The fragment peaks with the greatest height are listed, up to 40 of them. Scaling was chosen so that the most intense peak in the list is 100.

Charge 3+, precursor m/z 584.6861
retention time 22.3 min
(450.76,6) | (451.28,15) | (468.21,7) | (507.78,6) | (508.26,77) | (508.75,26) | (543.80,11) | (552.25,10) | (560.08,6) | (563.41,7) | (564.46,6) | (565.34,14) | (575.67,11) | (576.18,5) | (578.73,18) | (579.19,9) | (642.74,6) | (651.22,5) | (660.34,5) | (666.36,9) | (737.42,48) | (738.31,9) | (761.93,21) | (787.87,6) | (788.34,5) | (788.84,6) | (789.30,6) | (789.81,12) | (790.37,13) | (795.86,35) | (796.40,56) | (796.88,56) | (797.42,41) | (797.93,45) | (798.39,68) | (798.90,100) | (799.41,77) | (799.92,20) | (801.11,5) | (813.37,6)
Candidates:
1. [TMTpro]-YK[TMTpro]DATNK[TMTpro] (very high)
Modifications: a TMTpro tag on the N-terminus, a TMTpro tag on K2 and a TMTpro tag on K7 | Molecular formula: C60[13C]21H133N13[15N]6O22 | Precursor mass error: -2.0 ppm | Explained intensity: 24% | Bond coverage: 6 of 6 | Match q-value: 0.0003 | Organism: Homo sapiens | Precursor neutral mass: 1751.036 Da | Order not fixed by the main ion series: none
Identified fragments:
b2++	450.76
y1	451.28
b1	468.21
b3++	508.26
b4++	543.80
y2	565.34
precursor-H2O+++	578.73
y3	666.36
y4	737.42
y4 isotope	738.31

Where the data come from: The sample material stems from Homo sapiens. Experimental condition: strain: Ramos; material: cells; extract: streptavidin enrichment of probe-labelled proteins (protein-directed ABPP); method: TMT multiplex, MS3, Orbitrap; multiplexed conditions: DMSO or competitors FWG-1A, FWG-1B, FWG-2A, FWG-2B (50 µM, 3 h) followed by alkyne probes FWG-3A, FWG-3B, FWG-4A, FWG-4B (10 µM, 1 h); fraction: 09. enzyme=trypsin. These are CID spectra. The fragment scans are low resolution (about ±0.5 m/z).